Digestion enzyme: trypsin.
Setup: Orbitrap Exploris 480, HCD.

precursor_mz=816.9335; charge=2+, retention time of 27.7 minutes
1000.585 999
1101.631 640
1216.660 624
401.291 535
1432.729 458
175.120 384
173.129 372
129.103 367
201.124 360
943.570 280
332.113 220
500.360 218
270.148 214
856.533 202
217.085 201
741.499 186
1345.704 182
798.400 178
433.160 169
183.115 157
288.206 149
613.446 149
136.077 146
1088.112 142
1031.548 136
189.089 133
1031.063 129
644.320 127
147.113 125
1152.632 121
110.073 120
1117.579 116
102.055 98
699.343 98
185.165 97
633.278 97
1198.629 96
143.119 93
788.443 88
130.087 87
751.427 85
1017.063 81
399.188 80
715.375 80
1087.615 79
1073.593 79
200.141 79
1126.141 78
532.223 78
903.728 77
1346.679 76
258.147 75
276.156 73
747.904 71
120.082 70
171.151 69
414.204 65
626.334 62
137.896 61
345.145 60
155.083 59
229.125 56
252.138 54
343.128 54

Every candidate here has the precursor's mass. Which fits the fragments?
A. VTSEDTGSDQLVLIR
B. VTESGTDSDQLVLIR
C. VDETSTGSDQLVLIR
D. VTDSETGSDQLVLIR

A. In terms of matched b and y ions, the counts are 16 for A, 11 for B, 12 for C and 14 for D.

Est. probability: 99%
Peaks accounted for: 1000.585 y9, 1101.631 y10, 1216.660 y11, 401.291 y3, 1432.729 y13, 175.120 y1, 173.129 a2, 201.124 b2, 943.570 y8, 332.113 internal SED, 500.360 y4, 270.148 b3-H2O, 856.533 y7, 217.085 internal SE, 741.499 y6, 1345.704 y12, 433.160 internal TSED, 183.115 b2-H2O, 288.206 y2, 613.446 y5, 189.089 internal TS, 102.055 imm E, 633.278 b6, 399.188 b4-H2O, 532.223 b5